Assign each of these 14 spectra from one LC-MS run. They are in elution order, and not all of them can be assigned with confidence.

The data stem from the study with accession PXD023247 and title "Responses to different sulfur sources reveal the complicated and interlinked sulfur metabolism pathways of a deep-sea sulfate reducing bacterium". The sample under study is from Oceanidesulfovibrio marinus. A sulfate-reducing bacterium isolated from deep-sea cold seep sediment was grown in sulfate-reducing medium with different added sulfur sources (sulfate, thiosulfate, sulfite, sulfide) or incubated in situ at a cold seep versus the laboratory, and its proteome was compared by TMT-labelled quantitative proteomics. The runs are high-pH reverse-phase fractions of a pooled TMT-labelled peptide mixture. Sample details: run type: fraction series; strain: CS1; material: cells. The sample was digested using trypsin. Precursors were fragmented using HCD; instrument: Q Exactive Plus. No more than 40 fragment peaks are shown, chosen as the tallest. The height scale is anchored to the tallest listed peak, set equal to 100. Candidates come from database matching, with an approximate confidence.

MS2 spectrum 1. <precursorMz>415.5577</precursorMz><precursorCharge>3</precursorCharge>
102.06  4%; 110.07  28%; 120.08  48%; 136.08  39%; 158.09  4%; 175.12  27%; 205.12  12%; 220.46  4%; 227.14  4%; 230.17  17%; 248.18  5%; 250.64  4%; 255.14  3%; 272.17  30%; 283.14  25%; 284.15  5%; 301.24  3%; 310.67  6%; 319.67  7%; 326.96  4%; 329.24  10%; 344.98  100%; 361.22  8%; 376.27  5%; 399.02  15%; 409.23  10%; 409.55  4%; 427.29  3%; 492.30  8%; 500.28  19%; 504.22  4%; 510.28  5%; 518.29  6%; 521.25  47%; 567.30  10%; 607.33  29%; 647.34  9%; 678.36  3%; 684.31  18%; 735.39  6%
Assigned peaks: 110.07 H immonium | 136.08 Y immonium | 158.09 y(1)-NH3 | 175.12 y(1) | 205.12 y(3) 2+ | 230.17 whole tag | 255.14 y(2)-NH3 | 272.17 y(2) | 284.15 y(5) 2+ | 301.24 a(1) | 310.67 y(6)-H2O 2+ | 319.67 y(6) 2+ | 329.24 b(1) | 409.23 y(3) | 409.55 precursor-H2O 3+ | 492.30 b(2) | 510.28 y(4) | 567.30 y(5) | 607.33 b(3) | 678.36 b(4) | 735.39 b(5)
Interpretation: [TMT6plex]-VYDAGTHPR (almost certain, 99%)

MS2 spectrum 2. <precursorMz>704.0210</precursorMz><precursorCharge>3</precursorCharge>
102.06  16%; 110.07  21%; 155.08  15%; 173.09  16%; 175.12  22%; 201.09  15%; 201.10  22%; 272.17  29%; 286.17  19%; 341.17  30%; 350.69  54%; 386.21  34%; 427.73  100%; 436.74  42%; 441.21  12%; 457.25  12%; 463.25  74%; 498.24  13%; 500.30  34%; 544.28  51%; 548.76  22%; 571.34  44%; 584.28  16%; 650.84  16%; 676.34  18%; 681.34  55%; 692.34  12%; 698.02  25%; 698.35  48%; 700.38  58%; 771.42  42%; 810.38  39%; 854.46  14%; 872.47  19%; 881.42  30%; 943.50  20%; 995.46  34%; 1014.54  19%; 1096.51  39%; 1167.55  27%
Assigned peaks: 102.06 E immonium | 110.07 H immonium | 155.08 AT-H2O internal | 173.09 AT internal | 175.12 y(1) | 201.09 AE internal | 272.17 y(2) | 341.17 y(6) 2+ | 441.21 y(8) 2+ | 457.25 y(4) | 498.24 y(9) 2+ | 500.30 b(3) | 544.28 y(5) | 548.76 y(10) 2+ | 571.34 b(4) | 584.28 y(11) 2+ | 681.34 y(6) | 698.02 precursor-H2O 3+ | 698.35 precursor-NH3 3+ | 700.38 b(5) | 771.42 b(6) | 810.38 y(7) | 854.46 b(7)-H2O | 872.47 b(7) | 881.42 y(8) | 943.50 b(8) | 995.46 y(9) | 1014.54 b(9) | 1096.51 y(10) | 1167.55 y(11)
Interpretation: [TMT6plex]-AAQAEATAATNAEHSNAPR (almost certain, 99%)

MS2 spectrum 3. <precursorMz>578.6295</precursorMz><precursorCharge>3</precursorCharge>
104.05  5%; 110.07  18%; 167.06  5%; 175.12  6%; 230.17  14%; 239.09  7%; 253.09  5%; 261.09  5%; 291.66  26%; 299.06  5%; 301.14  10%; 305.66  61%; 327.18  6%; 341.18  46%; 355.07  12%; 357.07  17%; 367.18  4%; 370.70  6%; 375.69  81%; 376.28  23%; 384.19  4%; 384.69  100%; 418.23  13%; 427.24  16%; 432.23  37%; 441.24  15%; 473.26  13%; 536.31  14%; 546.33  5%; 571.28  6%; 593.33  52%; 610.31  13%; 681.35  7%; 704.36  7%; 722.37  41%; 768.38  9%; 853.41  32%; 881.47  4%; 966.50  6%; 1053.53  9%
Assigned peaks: 104.05 M immonium | 110.07 H immonium | 230.17 whole tag | 261.09 ME internal | 305.66 b(3) 2+ | 341.18 b(4) 2+ | 375.69 b(5)-H2O 2+ | 376.28 y(1) | 384.69 b(5) 2+ | 432.23 b(6)-H2O 2+ | 441.24 b(6) 2+ | 473.26 b(2) | 536.31 y(2) | 571.28 b(8) 2+ | 593.33 y(3) | 610.31 b(3) | 681.35 b(4) | 704.36 y(4)-H2O | 722.37 y(4) | 768.38 b(5) | 853.41 y(5) | 881.47 b(6) | 966.50 y(6) | 1053.53 y(7)
Interpretation: [TMT6plex]-ENHASIMEGC[Carbamidomethyl]K[TMT6plex] (almost certain, 99%)

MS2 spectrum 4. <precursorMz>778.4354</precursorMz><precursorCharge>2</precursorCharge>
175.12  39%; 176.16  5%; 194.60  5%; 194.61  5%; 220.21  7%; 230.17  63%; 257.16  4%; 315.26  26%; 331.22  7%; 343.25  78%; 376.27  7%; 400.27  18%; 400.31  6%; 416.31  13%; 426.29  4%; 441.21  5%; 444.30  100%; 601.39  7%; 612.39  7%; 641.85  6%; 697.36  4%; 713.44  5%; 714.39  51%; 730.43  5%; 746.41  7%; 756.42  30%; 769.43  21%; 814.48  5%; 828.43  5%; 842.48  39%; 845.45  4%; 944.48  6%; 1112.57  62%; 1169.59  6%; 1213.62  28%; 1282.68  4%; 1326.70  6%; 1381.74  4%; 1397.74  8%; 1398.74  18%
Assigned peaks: 175.12 y(1) | 230.17 whole tag | 257.16 y(2)-NH3 | 315.26 a(1) | 343.25 b(1) | 416.31 a(2) | 426.29 b(2)-H2O | 441.21 PGTNA internal | 444.30 b(2) | 612.39 b(4) | 697.36 y(7)-NH3 | 713.44 b(5) | 714.39 y(7) | 769.43 precursor-H2O 2+ | 814.48 a(6) | 842.48 b(6) | 944.48 y(9) | 1112.57 y(11) | 1213.62 y(12) | 1282.68 b(11) | 1381.74 b(12)
Interpretation: [TMT6plex]-LTPATEPGTNAVR (almost certain, 99%)

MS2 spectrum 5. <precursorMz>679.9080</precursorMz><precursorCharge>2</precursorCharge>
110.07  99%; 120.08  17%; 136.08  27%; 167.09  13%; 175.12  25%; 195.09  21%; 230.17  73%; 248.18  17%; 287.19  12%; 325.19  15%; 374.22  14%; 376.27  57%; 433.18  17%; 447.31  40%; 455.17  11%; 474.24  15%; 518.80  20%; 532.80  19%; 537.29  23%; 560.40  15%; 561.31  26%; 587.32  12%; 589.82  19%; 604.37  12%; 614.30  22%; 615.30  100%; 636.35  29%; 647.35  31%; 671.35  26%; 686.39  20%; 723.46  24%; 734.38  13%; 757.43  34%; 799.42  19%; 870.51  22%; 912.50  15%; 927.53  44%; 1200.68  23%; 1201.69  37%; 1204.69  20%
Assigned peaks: 136.08 Y immonium | 230.17 whole tag | 287.19 b(1) | 374.22 b(2) | 376.27 y(1) | 447.31 y(2) | 537.29 b(3) | 560.40 y(3) | 636.35 b(4) | 723.46 y(4) | 799.42 b(5) | 912.50 b(6)
Interpretation: [TMT6plex]-GSYVYLAK[TMT6plex] (almost certain, 99%)

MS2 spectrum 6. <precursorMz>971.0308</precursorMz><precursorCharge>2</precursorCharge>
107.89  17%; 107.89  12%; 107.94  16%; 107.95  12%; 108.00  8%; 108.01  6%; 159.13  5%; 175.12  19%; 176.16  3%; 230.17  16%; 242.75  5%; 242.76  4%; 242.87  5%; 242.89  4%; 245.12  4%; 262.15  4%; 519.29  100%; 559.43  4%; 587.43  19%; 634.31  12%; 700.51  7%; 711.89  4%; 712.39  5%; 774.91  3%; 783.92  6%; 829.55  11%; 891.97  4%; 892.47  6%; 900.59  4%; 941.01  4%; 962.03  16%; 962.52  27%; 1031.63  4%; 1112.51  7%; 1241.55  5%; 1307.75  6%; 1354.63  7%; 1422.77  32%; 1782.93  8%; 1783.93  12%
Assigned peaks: 175.12 y(1) | 230.17 whole tag | 245.12 y(2)-NH3 | 262.15 y(2) | 519.29 y(5) | 559.43 a(1) | 587.43 b(1) | 634.31 y(6) | 700.51 b(2) | 711.89 b(8) 2+ | 712.39 b(8) 2+ isotope | 774.91 b(10)-H2O 2+ | 783.92 b(10) 2+ | 829.55 b(3) | 900.59 b(4) | 962.03 precursor-H2O 2+ | 962.52 precursor-NH3 2+ | 1031.63 b(5) | 1112.51 y(10) | 1241.55 y(11) | 1307.75 b(7) | 1354.63 y(12) | 1422.77 b(8)
Interpretation: [TMT6plex]-K[TMT6plex]IEAMFEDGSISR (almost certain, 99%)

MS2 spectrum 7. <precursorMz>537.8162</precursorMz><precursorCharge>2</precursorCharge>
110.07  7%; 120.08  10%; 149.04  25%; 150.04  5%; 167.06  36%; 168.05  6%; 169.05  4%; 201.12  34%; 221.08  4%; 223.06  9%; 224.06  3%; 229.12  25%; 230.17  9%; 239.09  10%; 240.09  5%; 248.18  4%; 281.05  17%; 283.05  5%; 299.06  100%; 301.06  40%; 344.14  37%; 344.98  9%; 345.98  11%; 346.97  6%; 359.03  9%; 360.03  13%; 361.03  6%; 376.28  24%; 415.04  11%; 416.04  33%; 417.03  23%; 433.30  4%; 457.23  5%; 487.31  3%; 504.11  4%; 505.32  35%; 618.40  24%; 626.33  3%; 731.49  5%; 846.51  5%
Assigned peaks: 230.17 whole tag | 376.28 y(1) | 457.23 b(4) | 487.31 y(2)-H2O | 505.32 y(2) | 618.40 y(3)
Interpretation: [Acetyl]-ALETIEK[TMT6plex] (about even, 55%); else [Acetyl]-ALETEIK[TMT6plex] (less likely, 20%); else anything else (less likely, 25%)
Two adjacent residues could be the other way round.

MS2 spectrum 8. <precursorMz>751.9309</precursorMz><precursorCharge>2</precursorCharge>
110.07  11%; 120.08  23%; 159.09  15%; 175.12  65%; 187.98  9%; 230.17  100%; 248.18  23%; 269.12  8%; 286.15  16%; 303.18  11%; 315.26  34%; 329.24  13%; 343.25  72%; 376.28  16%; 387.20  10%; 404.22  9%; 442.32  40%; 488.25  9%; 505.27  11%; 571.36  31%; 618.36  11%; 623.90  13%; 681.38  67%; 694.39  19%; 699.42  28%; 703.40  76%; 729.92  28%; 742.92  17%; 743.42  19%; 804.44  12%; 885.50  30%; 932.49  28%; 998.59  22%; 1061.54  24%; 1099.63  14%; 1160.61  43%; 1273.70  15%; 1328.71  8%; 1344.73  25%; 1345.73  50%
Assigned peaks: 159.09 W immonium | 175.12 y(1) | 230.17 whole tag | 286.15 y(2)-NH3 | 303.18 y(2) | 315.26 a(1) | 343.25 b(1) | 387.20 y(3)-NH3 | 404.22 y(3) | 442.32 b(2) | 488.25 y(4)-NH3 | 505.27 y(4) | 571.36 b(3) | 618.36 y(5) | 699.42 b(4) | 742.92 precursor-H2O 2+ | 743.42 precursor-NH3 2+ | 804.44 y(6) | 885.50 b(5) | 932.49 y(7) | 998.59 b(6) | 1061.54 y(8) | 1099.63 b(7) | 1160.61 y(9)
Interpretation: [TMT6plex]-LVEQWLTTQR (almost certain, 99%)

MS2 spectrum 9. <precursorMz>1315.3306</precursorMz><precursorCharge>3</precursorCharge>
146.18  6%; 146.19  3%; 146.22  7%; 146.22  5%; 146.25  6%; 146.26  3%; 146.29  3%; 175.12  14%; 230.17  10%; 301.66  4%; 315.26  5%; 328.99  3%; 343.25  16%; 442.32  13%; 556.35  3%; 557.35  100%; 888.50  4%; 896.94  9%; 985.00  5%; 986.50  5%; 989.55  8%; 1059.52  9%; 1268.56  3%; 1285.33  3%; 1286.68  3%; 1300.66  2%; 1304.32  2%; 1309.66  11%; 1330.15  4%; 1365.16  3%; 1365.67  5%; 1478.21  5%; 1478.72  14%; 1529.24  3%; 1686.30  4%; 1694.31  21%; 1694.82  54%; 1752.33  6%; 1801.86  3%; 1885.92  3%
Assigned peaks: 175.12 y(1) | 230.17 whole tag | 315.26 a(1) | 343.25 b(1) | 442.32 b(2) | 557.35 b(3) | 888.50 b(6) | 896.94 y(16) 2+ | 989.55 b(7) | 1059.52 y(19) 2+ | 1268.56 y(11) | 1286.68 b(10) | 1309.66 precursor-NH3 3+ | 1365.16 y(26) 2+ | 1365.67 y(26) 2+ isotope | 1478.21 y(28) 2+ | 1478.72 y(28) 2+ isotope | 1694.31 y(32) 2+ | 1694.82 y(32) 2+ isotope
Interpretation: [TMT6plex]-LVDPSFTPEAPATAAEPVEGLPTRPPNLC[Carbamidomethyl]AGC[Carbamidomethyl]SHR (highly likely, 90%)

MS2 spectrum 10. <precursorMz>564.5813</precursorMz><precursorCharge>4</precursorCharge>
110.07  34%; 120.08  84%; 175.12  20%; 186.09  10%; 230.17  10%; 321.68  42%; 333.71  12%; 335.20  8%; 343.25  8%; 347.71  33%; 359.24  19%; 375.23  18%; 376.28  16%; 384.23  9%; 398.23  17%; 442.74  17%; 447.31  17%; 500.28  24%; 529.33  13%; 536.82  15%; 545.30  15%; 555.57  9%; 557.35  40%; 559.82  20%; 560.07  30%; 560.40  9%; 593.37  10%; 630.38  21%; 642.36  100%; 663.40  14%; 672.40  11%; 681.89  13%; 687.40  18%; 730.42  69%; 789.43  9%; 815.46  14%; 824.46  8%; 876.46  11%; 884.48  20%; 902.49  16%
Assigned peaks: 175.12 y(1) | 230.17 whole tag | 500.28 y(4) | 536.82 b(5) 2+ | 560.07 precursor-H2O 4+ | 593.37 b(6) 2+ | 663.40 b(8)-H2O 2+ | 672.40 b(8) 2+
Interpretation: [TMT6plex]-EK[TMT6plex]LDQLASVAEIPIDR (highly likely, 90%)
Further peaks fit a co-eluting peptide: [TMT6plex]-LWTGQSFPADLAR [z=3] - 359.24 y(3) | 529.33 b(2) | 545.30 y(5) | 630.38 b(3) | 642.36 y(6) | 687.40 b(4) | 789.43 y(7) | 815.46 b(5) | 876.46 y(8) | 902.49 b(6)

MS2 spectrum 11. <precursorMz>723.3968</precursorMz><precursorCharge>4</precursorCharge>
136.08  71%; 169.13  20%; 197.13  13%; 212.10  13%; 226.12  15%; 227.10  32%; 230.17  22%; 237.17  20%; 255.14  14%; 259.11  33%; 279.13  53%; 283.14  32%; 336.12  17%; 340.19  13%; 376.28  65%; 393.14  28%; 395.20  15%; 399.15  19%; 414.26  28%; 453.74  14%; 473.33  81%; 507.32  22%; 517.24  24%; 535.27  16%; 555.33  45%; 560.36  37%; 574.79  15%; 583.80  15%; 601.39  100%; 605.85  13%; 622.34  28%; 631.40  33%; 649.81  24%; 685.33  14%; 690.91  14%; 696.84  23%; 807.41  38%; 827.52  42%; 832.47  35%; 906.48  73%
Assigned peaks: 136.08 Y immonium | 169.13 PV-CO internal | 197.13 PV internal | 212.10 PGG internal | 226.12 GAP internal | 230.17 whole tag | 237.17 y(2) 2+ | 283.14 PGGA internal | 336.12 YGD internal | 376.28 y(1) | 393.14 YGDG internal | 414.26 y(6) 2+ | 473.33 y(2) | 555.33 y(10) 2+ | 560.36 y(3) | 605.85 y(11) 2+ | 631.40 y(4) | 807.41 b(5) | 827.52 y(6) | 906.48 b(6)
Interpretation: [TMT6plex]-DLDYAVYGDGAVLVTPGGAPVASPK[TMT6plex] (highly likely, 90%)

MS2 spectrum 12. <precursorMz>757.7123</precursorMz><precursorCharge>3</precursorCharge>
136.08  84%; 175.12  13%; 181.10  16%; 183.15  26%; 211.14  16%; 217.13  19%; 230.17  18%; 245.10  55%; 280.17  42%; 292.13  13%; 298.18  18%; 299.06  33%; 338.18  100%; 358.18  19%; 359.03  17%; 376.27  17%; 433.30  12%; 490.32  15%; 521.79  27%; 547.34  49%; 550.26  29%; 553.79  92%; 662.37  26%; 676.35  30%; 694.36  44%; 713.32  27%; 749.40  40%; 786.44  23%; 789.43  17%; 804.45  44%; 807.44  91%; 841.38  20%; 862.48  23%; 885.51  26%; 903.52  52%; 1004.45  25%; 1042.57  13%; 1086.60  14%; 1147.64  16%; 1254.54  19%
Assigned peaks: 136.08 Y immonium | 175.12 y(1) | 183.15 LP-CO internal | 211.14 LP internal | 230.17 whole tag | 280.17 SLP-H2O internal | 292.13 YQ internal | 298.18 SLP internal | 338.18 y(2) | 550.26 y(4) | 676.35 b(4)-H2O | 694.36 b(4) | 713.32 y(5) | 789.43 b(5)-H2O | 807.44 b(5) | 841.38 y(6) | 1004.45 y(7) | 1086.60 b(8)-H2O | 1254.54 y(9)
Interpretation: [TMT6plex]-ETFSLPLSYYQYPDYR (almost certain, 99%)

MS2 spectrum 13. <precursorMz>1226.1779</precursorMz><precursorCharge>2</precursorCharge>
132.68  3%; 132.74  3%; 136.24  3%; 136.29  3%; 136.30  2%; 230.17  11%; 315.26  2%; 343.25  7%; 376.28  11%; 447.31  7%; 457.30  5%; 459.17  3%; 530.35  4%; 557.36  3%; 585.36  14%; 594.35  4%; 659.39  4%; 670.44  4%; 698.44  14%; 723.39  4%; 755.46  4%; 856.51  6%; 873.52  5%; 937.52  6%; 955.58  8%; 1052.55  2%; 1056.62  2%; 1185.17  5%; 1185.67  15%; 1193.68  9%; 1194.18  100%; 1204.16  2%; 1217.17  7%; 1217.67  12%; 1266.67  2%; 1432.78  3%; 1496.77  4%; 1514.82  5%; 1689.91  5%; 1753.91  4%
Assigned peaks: 230.17 whole tag | 315.26 a(1) | 343.25 b(1) | 376.28 y(1) | 447.31 y(2) | 457.30 b(2) | 530.35 y(3)-CH4SO | 557.36 a(3) | 585.36 b(3) | 594.35 y(3) | 659.39 y(4)-CH4SO | 670.44 a(4) | 698.44 b(4) | 723.39 y(4) | 755.46 b(5) | 856.51 b(6) | 873.52 y(6)-CH4SO | 937.52 y(6) | 955.58 b(7) | 1052.55 y(7) | 1056.62 b(8) | 1185.67 b(9) | 1194.18 precursor-CH4SO 2+ | 1217.17 precursor-H2O 2+ | 1217.67 precursor-NH3 2+ | 1266.67 y(9) | 1432.78 y(11)-CH4SO | 1496.77 y(11) | 1514.82 b(12) | 1689.91 y(14)-CH4SO | 1753.91 y(14)
Interpretation: [TMT6plex]-LNQIGTVTETLDTIEM[Oxidation]AK[TMT6plex] (almost certain, 99%)

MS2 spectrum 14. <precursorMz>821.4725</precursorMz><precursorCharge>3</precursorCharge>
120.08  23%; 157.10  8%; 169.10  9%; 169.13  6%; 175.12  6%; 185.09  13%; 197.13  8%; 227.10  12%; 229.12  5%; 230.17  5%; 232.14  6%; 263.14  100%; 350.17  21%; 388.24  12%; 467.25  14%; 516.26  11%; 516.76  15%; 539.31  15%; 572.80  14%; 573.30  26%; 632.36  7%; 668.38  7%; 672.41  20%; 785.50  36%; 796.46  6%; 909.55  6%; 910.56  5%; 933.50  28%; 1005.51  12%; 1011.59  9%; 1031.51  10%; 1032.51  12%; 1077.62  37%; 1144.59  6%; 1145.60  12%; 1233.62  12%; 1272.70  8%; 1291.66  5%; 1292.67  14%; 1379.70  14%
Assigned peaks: 120.08 F immonium | 175.12 y(1) | 230.17 whole tag | 539.31 y(10) 2+ | 668.38 y(6) | 672.41 b(4) | 785.50 b(5) | 1011.59 b(7) | 1077.62 y(10) | 1272.70 b(10)
Interpretation: [TMT6plex]-SLLELPEFGGLPALQTALAHR (highly likely, 90%)